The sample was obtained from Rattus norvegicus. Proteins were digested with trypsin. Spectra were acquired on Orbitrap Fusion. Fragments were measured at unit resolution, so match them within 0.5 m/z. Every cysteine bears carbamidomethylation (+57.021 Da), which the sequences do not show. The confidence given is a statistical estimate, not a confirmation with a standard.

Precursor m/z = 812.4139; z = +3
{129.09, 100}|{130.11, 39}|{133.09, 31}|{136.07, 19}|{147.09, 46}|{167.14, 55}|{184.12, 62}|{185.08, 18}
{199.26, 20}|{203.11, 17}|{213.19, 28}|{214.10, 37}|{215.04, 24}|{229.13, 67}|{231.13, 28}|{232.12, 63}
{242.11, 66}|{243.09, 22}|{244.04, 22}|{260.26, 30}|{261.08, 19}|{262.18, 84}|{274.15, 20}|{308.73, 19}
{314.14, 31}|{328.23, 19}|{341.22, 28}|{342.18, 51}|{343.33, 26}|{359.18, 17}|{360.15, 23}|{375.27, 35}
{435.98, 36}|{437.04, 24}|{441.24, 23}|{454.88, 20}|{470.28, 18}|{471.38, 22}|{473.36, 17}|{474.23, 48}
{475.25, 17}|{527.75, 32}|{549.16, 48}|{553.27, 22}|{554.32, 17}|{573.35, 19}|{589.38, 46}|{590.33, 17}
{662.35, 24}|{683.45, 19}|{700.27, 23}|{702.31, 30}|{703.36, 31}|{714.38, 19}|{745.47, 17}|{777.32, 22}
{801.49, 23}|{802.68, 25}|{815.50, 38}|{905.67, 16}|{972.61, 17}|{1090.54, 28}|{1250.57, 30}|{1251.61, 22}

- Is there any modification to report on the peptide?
  Negative.

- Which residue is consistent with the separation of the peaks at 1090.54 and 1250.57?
  They sit 160.03 apart, and that matches cysteine (C) with carbamidomethylation (residue mass 160.03).

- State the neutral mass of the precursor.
  From (m/z − 1.00728) × 3 we get 2434.220 Da.

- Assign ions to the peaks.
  [(147.09, "y1 +K"), (262.18, "y2 +D"), (375.27, "y3 +L"), (474.23, "y4 +V"), (589.38, "y5 +D"), (702.31, "y6 +L"), (815.50, "y7 +I"), (1090.54, "y9 +CD"), (1250.57, "y10 +C"), (573.35, "y14+++"), (260.26, "b2 +QM"), (359.18, "b3 +V"), (129.09, "y1-H2O"), (242.11, "b2-H2O"), (341.22, "b3-H2O"), (342.18, "b3-NH3"), (470.28, "b4-H2O"), (700.27, "b6-H2O"), (972.61, "b16-H2O++"), (232.12, "a2"), (475.25, "y4 13C"), (590.33, "y5 13C"), (1251.61, "y10 13C")]

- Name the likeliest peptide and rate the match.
  QMVETELKLICCDILDVLDK
Probability correct: 0.99

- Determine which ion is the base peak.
  At m/z 129.09 the ion is y1-H2O, which denotes the last residue (K), charge 1+ after loss of water.